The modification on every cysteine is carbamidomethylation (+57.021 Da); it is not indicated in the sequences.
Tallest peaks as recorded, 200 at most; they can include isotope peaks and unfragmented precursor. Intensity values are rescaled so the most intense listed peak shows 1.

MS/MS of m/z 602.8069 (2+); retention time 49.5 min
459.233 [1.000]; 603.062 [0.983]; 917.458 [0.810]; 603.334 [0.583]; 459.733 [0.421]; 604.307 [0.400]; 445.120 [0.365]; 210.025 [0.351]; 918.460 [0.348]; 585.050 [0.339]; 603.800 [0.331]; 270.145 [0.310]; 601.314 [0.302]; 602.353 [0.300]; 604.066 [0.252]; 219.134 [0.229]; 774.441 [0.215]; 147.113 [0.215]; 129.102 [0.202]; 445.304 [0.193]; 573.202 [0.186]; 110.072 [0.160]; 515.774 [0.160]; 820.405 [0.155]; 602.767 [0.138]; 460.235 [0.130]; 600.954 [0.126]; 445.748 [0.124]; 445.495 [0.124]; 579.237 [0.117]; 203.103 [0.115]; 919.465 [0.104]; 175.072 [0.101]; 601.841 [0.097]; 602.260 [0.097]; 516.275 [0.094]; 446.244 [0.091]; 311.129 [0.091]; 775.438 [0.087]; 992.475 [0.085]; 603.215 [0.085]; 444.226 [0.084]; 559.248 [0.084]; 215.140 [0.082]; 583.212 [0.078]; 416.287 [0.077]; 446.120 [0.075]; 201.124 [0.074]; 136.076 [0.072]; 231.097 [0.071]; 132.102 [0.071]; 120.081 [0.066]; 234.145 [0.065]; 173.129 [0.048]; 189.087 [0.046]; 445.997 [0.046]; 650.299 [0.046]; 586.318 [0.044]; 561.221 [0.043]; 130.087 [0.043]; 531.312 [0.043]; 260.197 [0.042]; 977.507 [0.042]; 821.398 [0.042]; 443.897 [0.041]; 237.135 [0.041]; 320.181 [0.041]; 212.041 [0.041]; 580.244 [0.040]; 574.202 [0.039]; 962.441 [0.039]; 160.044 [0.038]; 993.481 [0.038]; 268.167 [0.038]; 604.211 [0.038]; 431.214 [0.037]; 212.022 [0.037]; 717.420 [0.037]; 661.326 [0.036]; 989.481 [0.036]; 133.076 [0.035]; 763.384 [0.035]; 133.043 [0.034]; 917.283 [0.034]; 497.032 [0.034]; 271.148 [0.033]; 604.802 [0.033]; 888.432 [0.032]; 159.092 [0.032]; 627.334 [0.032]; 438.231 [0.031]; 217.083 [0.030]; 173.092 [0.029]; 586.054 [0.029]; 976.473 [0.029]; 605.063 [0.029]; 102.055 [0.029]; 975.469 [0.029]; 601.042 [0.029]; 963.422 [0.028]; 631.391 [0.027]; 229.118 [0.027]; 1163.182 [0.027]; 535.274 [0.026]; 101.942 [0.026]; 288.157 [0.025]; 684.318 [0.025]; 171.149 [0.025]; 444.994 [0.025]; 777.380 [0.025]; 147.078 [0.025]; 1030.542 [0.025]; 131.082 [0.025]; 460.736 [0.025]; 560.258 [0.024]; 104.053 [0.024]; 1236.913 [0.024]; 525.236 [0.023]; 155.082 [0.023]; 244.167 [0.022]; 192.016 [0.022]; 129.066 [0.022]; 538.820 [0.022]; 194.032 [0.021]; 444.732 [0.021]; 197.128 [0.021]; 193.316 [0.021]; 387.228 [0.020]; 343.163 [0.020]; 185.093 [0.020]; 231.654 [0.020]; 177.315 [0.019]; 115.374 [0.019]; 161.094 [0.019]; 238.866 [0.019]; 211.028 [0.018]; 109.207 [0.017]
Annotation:
- 102.055: Imm-E
- 129.102: y_1-H2O+
- 130.087: y_1-NH3+
- 147.078: a_2+
- 147.113: y_1+
- 175.072: b_2+
- 234.145: y_2+
- 268.167: internal-LPG
- 270.145: b_3-H2O+
- 271.148: b_3-H2O+ 13C
- 288.157: b_3+
- 459.233: y_9++
- 459.733: y_9++ 13C
- 460.235: y_9++ 13C2
- 460.736: y_9++ 13C3
- 515.774: y_10++
- 516.275: y_10++ 13C
- 535.274: y_5+
- 650.299: y_6+
- 763.384: y_7+
- 820.405: y_8+
- 917.458: y_9+
- 918.460: y_9+ 13C
- 919.465: y_9+ 13C2
- 1030.542: y_10+
ID: SSLPGLDTAESK
Confidence: 0.99
Chemical formula: C50H85N13O21
Theoretical neutral mass: 1203.5983 Da
Mass error: +0.8 ppm
Intensity explained: 32%
Backbone bonds with an ion: 8 of 11
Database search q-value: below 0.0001
Source protein: UPF0764 protein C16orf89 (C16orf89, Q6UX73)
Protein positions: 21-32
Neutral mass: 1203.599 Da
Stretches of unproven order: T8-E10

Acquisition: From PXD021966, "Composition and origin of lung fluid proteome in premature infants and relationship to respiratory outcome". Sample organism: Homo sapiens. Sample conditions: material: tracheal aspirate; clinical group: intubated premature infant with lung injury. Cleavage enzyme: trypsin. How were the spectra acquired? On Q Exactive, using HCD.